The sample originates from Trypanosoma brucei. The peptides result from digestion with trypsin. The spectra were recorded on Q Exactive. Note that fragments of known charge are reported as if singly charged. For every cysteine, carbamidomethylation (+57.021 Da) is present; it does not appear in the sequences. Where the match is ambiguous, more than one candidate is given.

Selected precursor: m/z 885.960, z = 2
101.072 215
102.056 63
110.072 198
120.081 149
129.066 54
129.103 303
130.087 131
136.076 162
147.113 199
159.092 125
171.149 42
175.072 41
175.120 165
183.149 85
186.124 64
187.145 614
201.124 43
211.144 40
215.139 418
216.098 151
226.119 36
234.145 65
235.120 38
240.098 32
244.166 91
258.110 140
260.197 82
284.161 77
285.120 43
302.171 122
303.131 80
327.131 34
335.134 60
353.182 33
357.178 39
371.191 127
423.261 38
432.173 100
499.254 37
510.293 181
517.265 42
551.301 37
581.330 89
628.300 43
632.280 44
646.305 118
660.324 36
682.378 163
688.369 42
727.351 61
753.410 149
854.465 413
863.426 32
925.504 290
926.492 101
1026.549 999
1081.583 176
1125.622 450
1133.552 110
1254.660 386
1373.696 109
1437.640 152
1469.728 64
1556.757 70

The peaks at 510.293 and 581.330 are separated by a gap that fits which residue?
The spacing of 71.037 matches alanine (A), whose residue mass is 71.037.

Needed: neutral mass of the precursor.
1769.905 Da = 2 × (m/z − 1.00728).

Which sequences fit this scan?
TLSSQEVTATATASYLK
Confidence: very high

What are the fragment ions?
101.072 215 imm Q
102.056 63 imm E
110.072 198 ?
120.081 149 ?
129.066 54 ?
129.103 303 y1-H2O
130.087 131 y1-NH3
136.076 162 imm Y
147.113 199 y1
159.092 125 ?
171.149 42 ?
175.072 41 int SS
175.120 165 ?
183.149 85 ?
186.124 64 ?
187.145 614 a2
201.124 43 int LS
211.144 40 ?
215.139 418 b2
216.098 151 int SQ
226.119 36 ?
234.145 65 ?
235.120 38 ?
240.098 32 int QE-H2O
244.166 91 ?
258.110 140 int QE
260.197 82 y2
284.161 77 b3-H2O
285.120 43 int SSQ-H2O
302.171 122 b3
303.131 80 int SSQ
327.131 34 ?
335.134 60 ?
353.182 33 ?
357.178 39 int QEV
371.191 127 b4-H2O
423.261 38 y3
432.173 100 int SSQE
499.254 37 b5-H2O
510.293 181 y4
517.265 42 b5
551.301 37 ?
581.330 89 y5
628.300 43 b6-H2O
632.280 44 ?
646.305 118 b6
660.324 36 ?
682.378 163 y6
688.369 42 ?
727.351 61 ?
753.410 149 y7
854.465 413 y8
863.426 32 ?
925.504 290 y9
926.492 101 ?
1026.549 999 y10
1081.583 176 ?
1125.622 450 y11
1133.552 110 ?
1254.660 386 y12
1373.696 109 ?
1437.640 152 ?
1469.728 64 ?
1556.757 70 ?

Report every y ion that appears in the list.
y1, y2, y3, y4, y5, y6, y7, y8, y9, y10, y11 and y12.

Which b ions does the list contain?
b2, b3, b5 and b6.

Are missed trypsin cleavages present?
None were missed.